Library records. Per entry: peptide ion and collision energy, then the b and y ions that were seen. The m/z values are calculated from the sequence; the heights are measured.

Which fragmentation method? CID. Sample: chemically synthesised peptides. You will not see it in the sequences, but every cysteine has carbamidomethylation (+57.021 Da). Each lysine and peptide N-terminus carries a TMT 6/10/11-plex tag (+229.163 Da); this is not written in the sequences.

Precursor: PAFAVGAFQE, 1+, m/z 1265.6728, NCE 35
398.260	17.0 <b2>
545.328	53.0 <b3>
616.366	91.0 <b4>
650.314	2.0 <y6>
715.434	90.0 <b5>
721.352	1.0 <y7>
772.456	62.0 <b6>
843.493	100.0 <b7>
868.420	1.0 <y8>
990.561	82.0 <b8>
1118.620	76.0 <b9>

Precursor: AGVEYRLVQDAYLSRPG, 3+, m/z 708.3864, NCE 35
301.207	3.0 <b1>
329.193	1.0 <y3>
358.229	3.0 <b2>
416.225	3.0 <y4>
439.722	1.0 <y8^2>
453.256	5.0 <b6^2>
457.297	8.0 <b3>
503.751	1.0 <y9^2>
509.798	2.0 <b7^2>
529.309	4.0 <y5>
559.332	9.0 <b8^2>
586.340	47.0 <b4>
609.828	7.0 <y11^2>
623.361	6.0 <b9^2>
680.875	100.0 <b10^2>
687.878	38.0 <y12^2>
692.373	6.0 <y6>
716.393	7.0 <b11^2>
749.403	2.0 <b5>
763.410	41.0 <y7>
769.410	94.0 <y13^2>
797.925	21.0 <b12^2>
833.931	3.0 <y14^2>
854.467	13.0 <b13^2>
878.437	7.0 <y8>
883.465	3.0 <y15^2>
897.983	5.0 <b14^2>
905.504	1.0 <b6>
911.976	12.0 <y16^2>
976.034	4.0 <b15^2>
1006.495	4.0 <y9>
1105.564	2.0 <y10>
1218.648	3.0 <y11>

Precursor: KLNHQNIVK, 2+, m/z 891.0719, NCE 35
376.276	57.1 <y1>
587.428	83.7 <b1>
588.428	51.0 <y3>
702.471	55.1 <y4>
703.438	46.9 <b8^2>
814.555	26.5 <b3>
1079.673	18.4 <b5>
1193.715	100.0 <b6>
1194.716	36.7 <y8>
1306.800	2.0 <b7>
1405.868	42.8 <b8>

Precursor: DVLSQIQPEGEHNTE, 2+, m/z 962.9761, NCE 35
345.197	11.0 <b1>
444.266	7.0 <b2>
500.210	8.0 <y4>
557.350	13.0 <b3>
644.382	6.0 <b4>
686.274	9.0 <y6>
772.440	26.0 <b5>
781.904	14.0 <b12^2>
790.881	1.0 <y14^2>
815.317	3.0 <y7>
838.926	40.0 <b13^2>
885.524	38.0 <b6>
889.450	25.0 <b14^2>
912.369	63.0 <y8>
1013.583	100.0 <b7>
1040.428	2.0 <y9>
1110.636	1.0 <b8>
1153.512	5.0 <y10>
1239.678	18.0 <b9>
1281.571	1.0 <y11>
1296.700	4.0 <b10>
1368.603	6.0 <y12>
1425.742	20.0 <b11>
1481.687	2.0 <y13>
1562.801	3.0 <b12>
1580.755	3.0 <y14>

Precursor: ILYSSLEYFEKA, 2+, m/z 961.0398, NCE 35
343.254	28.0 <b1>
447.313	25.0 <y2>
456.338	40.0 <b2>
576.355	17.0 <y3>
619.402	35.0 <b3>
706.434	27.0 <b4>
723.424	26.0 <y4>
733.374	8.0 <y10^2>
789.916	5.0 <y11^2>
793.466	19.0 <b5>
886.487	54.0 <y5>
906.550	21.0 <b6>
916.516	100.0 <b11^2>
1015.530	28.0 <y6>
1035.592	43.0 <b7>
1128.614	20.0 <y7>
1198.656	25.0 <b8>
1215.646	23.0 <y8>
1302.678	44.0 <y9>
1345.724	9.0 <b9>
1465.741	32.0 <y10>
1474.767	14.0 <b10>
1578.825	34.0 <y11>

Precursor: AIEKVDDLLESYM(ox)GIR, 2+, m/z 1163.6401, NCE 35
742.355	20.0 <y6>
892.477	20.0 <y13^2>
900.592	20.0 <b4>
984.482	10.0 <y8>
999.660	10.0 <b5>
1097.566	70.0 <y9>
1114.687	100.0 <b6>
1212.593	60.0 <y10>
1229.714	100.0 <b7>
1327.620	10.0 <y11>
1455.882	10.0 <b9>
1584.925	40.0 <b10>